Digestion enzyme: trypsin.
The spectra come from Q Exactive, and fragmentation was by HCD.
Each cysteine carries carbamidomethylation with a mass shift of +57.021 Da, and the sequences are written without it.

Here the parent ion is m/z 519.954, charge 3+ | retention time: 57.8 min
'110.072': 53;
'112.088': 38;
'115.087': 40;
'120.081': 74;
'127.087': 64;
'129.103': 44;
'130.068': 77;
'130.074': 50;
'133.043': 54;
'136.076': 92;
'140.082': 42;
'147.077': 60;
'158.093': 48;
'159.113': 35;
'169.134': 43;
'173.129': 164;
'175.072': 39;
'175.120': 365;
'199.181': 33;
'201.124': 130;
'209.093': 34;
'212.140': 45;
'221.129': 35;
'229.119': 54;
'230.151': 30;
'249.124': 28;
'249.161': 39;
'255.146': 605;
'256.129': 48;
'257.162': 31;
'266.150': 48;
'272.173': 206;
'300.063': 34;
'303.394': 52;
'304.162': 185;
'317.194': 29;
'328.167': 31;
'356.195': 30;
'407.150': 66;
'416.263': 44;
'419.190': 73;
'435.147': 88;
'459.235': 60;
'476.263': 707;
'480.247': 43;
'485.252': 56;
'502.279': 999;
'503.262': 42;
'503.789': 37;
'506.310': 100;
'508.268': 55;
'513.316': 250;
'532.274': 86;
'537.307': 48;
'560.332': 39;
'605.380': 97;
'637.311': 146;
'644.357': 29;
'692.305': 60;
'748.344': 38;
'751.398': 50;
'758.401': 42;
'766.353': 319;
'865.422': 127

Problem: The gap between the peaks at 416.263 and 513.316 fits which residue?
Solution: gap=97.053; residue=proline (P); residue mass=97.053

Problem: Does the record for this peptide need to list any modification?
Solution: No, there is none to report.

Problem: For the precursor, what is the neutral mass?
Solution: From (m/z − 1.00728) × 3 we get 1556.840 Da.

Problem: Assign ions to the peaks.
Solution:
175.120	y1 +R
317.194	y3 +AA
416.263	y4 +V
513.316	y5 +P
257.162	y5²⁺
644.357	y6 +M
758.401	y7 +N
201.124	b2 +TV
158.093	y1-NH3
173.129	a2
112.088	immonium R-NH3

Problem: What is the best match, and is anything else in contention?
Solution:
- TVLIANTSNMPVAAR [firm, 99%]

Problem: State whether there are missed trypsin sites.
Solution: None were missed.

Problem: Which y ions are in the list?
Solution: y1, y3, y4, y5, y6 and y7.